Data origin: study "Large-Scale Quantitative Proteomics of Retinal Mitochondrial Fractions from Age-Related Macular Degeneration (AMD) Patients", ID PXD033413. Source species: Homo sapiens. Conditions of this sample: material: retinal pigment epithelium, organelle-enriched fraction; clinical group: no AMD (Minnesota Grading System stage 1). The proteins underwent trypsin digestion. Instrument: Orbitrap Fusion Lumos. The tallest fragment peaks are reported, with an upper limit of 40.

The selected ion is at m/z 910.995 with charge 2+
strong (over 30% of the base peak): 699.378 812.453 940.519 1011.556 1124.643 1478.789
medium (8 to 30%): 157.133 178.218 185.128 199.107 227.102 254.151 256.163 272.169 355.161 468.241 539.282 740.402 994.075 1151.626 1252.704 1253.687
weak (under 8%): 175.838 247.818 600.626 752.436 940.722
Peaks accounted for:
mz,ion
699.378,y7
1011.556,y10
1478.789,y14
1124.643,y11
940.519,y9
812.453,y8
355.161,int PEQ
272.169,y2
157.133,a2
185.128,b2
1252.704,y12
468.241,int PEQL
227.102,int PE
539.282,int PEQLA
199.107,int PE-CO
256.163,b3
254.151,int GVP
Candidate: ALASPEQLAQLPSSGVPR
Conf.: high, 99%
PTMs: none; Formula: C79H133N23O26; Intensity explained: 85%; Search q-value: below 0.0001; Source protein: TSC22 domain family protein 4 (TSC22D4, Q9Y3Q8); Location: 367-384; Taxon: Homo sapiens; Measured neutral mass: 1819.975 Da; Residues the ladder does not order: A1-L2, P5-E6, P12-V16, P17-R18